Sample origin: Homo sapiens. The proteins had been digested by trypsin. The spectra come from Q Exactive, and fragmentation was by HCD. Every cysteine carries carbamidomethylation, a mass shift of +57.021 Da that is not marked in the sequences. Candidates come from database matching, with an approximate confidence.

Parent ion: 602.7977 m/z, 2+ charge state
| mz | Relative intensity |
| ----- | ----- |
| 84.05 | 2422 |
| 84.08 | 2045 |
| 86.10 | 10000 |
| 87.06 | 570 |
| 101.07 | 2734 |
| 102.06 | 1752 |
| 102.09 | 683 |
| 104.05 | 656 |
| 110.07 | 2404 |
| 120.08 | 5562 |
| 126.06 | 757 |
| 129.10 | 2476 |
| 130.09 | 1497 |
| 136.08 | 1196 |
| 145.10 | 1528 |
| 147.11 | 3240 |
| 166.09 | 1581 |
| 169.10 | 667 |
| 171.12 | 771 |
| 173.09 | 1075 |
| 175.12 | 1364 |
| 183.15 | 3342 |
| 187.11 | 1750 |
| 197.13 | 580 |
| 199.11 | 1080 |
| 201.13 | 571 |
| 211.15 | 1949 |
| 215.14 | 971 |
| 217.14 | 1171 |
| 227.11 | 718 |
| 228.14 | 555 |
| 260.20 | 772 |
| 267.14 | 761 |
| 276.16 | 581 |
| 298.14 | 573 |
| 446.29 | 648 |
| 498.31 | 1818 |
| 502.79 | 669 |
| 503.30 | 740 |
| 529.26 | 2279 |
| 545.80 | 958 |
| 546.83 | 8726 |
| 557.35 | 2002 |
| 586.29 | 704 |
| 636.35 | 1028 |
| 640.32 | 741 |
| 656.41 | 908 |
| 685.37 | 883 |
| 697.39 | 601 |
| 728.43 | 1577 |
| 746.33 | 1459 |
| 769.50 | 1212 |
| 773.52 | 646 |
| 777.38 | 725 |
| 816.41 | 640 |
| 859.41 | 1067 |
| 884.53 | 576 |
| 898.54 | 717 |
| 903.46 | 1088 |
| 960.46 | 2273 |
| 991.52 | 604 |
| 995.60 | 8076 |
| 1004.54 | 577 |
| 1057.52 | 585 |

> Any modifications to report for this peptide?
No modifications to list.

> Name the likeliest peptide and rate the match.
FPTICYFEK (confidence 99%)

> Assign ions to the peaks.
  84.05 Imm-E-H2O
  84.08 Imm-K-NH3
  86.10 Imm-L/I
  102.06 Imm-E
  120.08 Imm-F
  129.10 y1-H2O
  130.09 y1-NH3
  136.08 Imm-Y
  147.11 y1
  217.14 a2
  276.16 y2
  529.26 y8^2
  586.29 y4
  746.33 y5
  859.41 y6
  960.46 y7
  1057.52 y8